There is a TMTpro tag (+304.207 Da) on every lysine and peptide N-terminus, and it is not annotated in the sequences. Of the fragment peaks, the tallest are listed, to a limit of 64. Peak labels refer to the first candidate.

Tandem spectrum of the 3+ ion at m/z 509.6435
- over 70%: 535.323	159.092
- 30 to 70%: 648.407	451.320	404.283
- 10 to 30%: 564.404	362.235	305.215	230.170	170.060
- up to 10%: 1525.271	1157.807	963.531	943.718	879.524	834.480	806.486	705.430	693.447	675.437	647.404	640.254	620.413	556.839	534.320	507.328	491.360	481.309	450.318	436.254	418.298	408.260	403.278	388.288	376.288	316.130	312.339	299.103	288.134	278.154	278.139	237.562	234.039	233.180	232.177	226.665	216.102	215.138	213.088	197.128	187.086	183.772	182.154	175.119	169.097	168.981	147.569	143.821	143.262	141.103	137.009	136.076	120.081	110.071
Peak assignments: 451.320: y1, 564.404: y2, 693.447: y3, 879.524: y4, 404.283: b1, 535.323: b2, 648.407: b3, 834.480: b4, 963.531: b5, 675.437: y3-H2O, 376.288: a1, 507.328: a2, 620.413: a3, 806.486: a4, 288.134: internal-WE-CO, 316.130: internal-WE, 159.092: immonium W, 305.215: tag ion
Possible peptides:
#1 VMIWELK	0.99
Modified residues: only the fixed ones; Elemental formula: C60[13C]14H121N11[15N]4O16S; Monoisotopic mass: 1525.9188 Da; Error: -6.6 ppm; Matched intensity: 69%; Cleavages seen: 6 of 6; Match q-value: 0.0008; Organism: Homo sapiens

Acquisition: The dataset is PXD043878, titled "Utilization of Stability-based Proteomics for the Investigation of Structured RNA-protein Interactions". Sample species: Homo sapiens. Cleaved with trypsin. Fragment spectra were generated by HCD and measured on Orbitrap Exploris 480.